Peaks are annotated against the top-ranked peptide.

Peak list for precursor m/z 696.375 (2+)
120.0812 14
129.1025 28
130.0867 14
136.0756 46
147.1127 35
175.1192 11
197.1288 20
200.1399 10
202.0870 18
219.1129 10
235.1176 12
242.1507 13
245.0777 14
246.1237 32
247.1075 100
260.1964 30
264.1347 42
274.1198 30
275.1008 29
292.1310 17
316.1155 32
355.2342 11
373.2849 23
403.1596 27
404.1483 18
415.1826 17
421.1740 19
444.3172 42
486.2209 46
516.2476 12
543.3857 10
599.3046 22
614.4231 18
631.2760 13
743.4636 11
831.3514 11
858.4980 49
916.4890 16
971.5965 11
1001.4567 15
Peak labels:
y1 +K	147.1127
y2 +I	260.1964
y3 +L	373.2849
y6 +LQE	743.4636
b2 +QL	242.1507
b4 +ED	486.2209
y1-H2O	129.1025
y1-NH3	130.0867
b5-H2O	631.2760
b8-H2O	1001.4567
imm. Y	136.0756
First choice: QLEDYLQELIK (99%)
Mods: none; Molecular formula: C63H102N14O21; Theoretical neutral mass: 1390.7344 Da; Bond coverage: 6 of 10; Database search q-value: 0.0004; From protein: Uncharacterized protein (CAALFM_CR01720WA, A0A1D8PS24)

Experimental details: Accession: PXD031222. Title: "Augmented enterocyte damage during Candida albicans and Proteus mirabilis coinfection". The study's record names Candida albicans and Proteus mirabilis HI4320. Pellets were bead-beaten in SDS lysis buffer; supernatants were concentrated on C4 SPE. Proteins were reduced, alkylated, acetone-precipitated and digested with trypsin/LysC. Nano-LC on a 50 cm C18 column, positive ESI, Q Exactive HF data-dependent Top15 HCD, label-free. The sample: strain: HI4320; medium: KBM cell culture medium; treatment: none (unconditioned medium); time: 5 h. Digestion protease: trypsin. What were the spectra measured on? Q Exactive HF.